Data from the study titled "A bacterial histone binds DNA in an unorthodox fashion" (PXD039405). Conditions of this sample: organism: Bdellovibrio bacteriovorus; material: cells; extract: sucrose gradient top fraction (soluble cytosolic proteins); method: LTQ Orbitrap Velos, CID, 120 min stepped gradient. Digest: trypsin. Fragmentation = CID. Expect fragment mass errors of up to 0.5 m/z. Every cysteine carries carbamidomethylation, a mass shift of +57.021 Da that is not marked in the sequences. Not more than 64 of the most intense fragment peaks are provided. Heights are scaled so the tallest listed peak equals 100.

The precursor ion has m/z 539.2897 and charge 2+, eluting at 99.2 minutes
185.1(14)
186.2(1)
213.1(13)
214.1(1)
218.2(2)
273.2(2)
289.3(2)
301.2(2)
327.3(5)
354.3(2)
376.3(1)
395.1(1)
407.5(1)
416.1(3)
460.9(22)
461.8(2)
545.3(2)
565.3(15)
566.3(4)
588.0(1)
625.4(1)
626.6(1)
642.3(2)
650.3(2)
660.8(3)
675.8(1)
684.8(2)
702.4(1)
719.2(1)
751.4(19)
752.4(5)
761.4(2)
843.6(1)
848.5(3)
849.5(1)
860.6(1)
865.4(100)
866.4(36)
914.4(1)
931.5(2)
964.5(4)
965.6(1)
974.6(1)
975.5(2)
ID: LVNWEFAAK
Conf.: 0.99
Mods: none | Monoisotopic mass: 1076.5655 Da | Precursor mass error: -0.6 ppm | Cleavages seen: 6 of 8 | Precursor neutral mass: 1076.565 Da | Order taken from the database: A7-K9
Fragment assignments: 865.4 (y7), 866.4 (y7 13C), 751.4 (y6), 565.3 (y5), 185.1 (a2), 213.1 (b2), 752.4 (y6 13C), 327.3 (b3), 964.5 (y8), 566.3 (y5 13C), 848.5 (y7-NH3), 642.3 (b5), 289.3 (y3), 849.5 (y7-NH3 13C), 965.6 (y8 13C)